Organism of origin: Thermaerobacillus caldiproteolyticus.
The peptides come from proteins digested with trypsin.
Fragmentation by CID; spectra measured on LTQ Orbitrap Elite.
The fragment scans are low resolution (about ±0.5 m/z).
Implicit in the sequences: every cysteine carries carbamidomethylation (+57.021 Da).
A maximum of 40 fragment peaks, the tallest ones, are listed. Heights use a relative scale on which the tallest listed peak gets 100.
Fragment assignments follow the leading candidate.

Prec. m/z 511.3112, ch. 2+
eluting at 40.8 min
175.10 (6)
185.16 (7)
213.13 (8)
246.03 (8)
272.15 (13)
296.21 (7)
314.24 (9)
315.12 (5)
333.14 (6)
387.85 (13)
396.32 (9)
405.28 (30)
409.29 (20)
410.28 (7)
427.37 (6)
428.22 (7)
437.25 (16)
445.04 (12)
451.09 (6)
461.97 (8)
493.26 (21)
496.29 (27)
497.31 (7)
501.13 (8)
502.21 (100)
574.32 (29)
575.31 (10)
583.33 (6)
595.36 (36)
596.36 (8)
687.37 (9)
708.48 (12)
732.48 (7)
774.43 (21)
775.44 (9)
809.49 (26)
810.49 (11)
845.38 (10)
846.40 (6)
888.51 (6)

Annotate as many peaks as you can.
  175.10 y1 +R
  272.15 y2 +P
  409.29 y3 +H
  496.29 y4 +S
  595.36 y5 +V
  708.48 y6 +I
  809.49 y7 +T
  405.28 y7^2+
  461.97 y8^2+ +L
  213.13 b2 +VL
  314.24 b3 +T
  427.37 b4 +I
  396.32 y7-H2O^2+
  296.21 b3-H2O
  732.48 b7-H2O
  185.16 a2
  502.21 p-H2O^2+
  410.28 y3 13C
  497.31 y4 13C
  596.36 y5 13C
  810.49 y7 13C

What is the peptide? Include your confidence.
{"VLTIVSHPR": "99%"}

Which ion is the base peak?
Peak at m/z 502.21, assigned p-H2O^2+: the whole peptide after loss of water.

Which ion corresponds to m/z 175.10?
Assignment for m/z 175.10: y1, i.e. the last residue (R), charge 1+.

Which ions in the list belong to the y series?
y1, y2, y3, y4, y5, y6, y7 and y8.